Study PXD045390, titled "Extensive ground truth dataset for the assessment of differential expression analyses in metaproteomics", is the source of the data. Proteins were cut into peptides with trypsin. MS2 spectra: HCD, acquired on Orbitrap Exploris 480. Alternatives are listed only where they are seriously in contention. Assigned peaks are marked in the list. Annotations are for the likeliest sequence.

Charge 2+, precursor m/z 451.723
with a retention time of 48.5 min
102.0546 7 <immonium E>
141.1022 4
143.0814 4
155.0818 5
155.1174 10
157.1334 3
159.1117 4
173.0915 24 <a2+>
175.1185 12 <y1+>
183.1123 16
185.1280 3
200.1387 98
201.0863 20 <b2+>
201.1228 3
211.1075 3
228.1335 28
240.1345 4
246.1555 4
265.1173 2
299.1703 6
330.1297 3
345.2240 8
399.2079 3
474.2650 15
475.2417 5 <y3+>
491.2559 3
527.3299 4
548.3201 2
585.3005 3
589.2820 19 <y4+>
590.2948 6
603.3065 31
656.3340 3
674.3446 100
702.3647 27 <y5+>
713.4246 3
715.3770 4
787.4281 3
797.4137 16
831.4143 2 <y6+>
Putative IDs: {"AEINNWR": "90%"}
Modifications: none; Molecular formula: C39H59N13O12; Bonds covered: 5 of 6; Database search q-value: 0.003; Order not shown by the fragments: N5-W6
Probably co-isolated: NLAEEVAR (2+, m/z 451.24): b2+ 228.1335, y2+ 246.1555, b3+ 299.1703, y3+ 345.2240, y4+ 474.2650, y5+ 603.3065, y6+ 674.3446, y7+ 787.4281